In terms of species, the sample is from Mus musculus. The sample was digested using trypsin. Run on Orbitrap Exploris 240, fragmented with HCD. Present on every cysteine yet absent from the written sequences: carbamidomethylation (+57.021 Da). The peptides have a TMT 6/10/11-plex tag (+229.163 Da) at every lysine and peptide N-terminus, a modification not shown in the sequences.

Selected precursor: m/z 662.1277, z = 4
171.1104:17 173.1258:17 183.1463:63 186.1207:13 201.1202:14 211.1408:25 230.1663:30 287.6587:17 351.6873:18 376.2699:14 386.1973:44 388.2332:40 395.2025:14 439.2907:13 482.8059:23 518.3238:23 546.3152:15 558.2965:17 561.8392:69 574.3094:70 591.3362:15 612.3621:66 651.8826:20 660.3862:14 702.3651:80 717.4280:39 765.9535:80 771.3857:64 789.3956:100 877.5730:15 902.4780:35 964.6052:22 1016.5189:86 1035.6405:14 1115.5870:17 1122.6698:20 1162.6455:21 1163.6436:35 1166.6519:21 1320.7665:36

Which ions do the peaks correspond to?
376.2699: y1 +K
877.5730: y4 +GSK
439.2907: y4²⁺
964.6052: y5 +S
482.8059: y5²⁺
1035.6405: y6 +A
518.3238: y6²⁺
1122.6698: y7 +S
561.8392: y7²⁺
612.3621: y8²⁺ +T
1320.7665: y9 +P
717.4280: y10²⁺ +L
765.9535: y11²⁺ +P
388.2332: b2 +SA
574.3094: b3 +W
702.3651: b4 +Q
789.3956: b5 +S
902.4780: b6 +L
1016.5189: b7 +N
1115.5870: b8 +V
651.8826: y9-H2O²⁺
771.3857: b5-H2O
546.3152: a3
173.1258: int. SL-CO
183.1463: int. PL-CO
201.1202: int. SL
211.1408: int. PL
230.1663: cleaved tag

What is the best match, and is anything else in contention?
SAWQSLNVPLPTSASGSKK
Match probability: 99%

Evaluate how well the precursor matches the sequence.
The mass error is -12.8 ppm, as the calculated m/z is 662.1362.

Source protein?
Double zinc ribbon and ankyrin repeat-containing protein 1 (Dzank1, Q8C008), residues 437 to 455.

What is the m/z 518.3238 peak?
m/z 518.3238 is assigned as y6²⁺, that is, the last 6 residues (ASGSKK), charge 2+.